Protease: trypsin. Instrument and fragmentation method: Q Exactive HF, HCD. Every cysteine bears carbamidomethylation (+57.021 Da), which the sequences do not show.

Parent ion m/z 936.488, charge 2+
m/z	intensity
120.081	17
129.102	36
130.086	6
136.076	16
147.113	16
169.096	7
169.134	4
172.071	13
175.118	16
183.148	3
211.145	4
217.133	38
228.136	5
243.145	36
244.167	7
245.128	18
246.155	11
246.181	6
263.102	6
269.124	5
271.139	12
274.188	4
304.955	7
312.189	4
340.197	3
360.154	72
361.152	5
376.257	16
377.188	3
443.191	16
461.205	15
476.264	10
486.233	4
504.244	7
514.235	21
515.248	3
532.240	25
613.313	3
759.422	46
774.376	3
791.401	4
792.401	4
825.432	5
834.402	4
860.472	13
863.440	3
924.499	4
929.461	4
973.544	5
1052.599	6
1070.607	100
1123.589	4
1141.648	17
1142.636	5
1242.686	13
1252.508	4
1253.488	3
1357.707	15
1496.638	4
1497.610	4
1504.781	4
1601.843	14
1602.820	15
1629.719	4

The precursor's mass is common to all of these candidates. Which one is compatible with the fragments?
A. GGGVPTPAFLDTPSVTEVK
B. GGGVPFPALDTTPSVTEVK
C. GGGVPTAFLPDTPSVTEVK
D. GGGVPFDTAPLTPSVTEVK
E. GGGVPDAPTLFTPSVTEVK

GGGVPFDTAPLTPSVTEVK, choice D. Ion matches (b and y): 9 for A, 10 for B, 9 for C, 14 for D and 9 for E.

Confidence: very strong, 99%
Fragment ions: 1070.607 y10 | 360.154 internal-PFD | 759.422 y7 | 129.102 y1-18 | 243.145 a4 | 532.240 internal-PFDTA | 120.081 imm. F | 1141.648 y11 | 147.113 y1 | 461.205 internal-PFDT | 1357.707 y13 | 1601.843 y15 | 860.472 y8 | 172.071 b3 | 1242.686 y12 | 271.139 b4 | 476.264 y4 | 130.086 y1-17 | 1052.599 y10-18 | 246.181 y2 | 973.544 y9 | 1504.781 y14 | 312.189 internal-PLT | 613.313 internal-PSVTEV